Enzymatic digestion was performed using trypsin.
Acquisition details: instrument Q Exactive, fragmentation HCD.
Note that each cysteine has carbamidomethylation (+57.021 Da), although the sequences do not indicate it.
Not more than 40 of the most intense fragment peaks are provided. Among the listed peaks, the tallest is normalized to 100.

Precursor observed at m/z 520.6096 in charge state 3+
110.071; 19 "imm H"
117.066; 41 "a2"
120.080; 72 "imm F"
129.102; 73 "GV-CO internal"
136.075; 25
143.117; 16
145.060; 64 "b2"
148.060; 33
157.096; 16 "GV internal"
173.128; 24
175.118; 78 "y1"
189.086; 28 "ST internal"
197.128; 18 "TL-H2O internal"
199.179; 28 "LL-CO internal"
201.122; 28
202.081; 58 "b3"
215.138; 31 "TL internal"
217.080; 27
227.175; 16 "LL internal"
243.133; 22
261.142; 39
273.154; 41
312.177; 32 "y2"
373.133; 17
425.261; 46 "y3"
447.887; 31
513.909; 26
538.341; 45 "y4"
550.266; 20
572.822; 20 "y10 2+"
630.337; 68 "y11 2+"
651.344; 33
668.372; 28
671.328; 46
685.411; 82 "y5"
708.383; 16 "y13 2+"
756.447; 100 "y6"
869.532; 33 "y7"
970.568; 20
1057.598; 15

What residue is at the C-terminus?
Arginine (R).

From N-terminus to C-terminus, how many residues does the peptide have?
Length: 15 residues.

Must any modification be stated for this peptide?
No, there is none to report.

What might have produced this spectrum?
* SGGVDSSTLAFLLHR - 0.99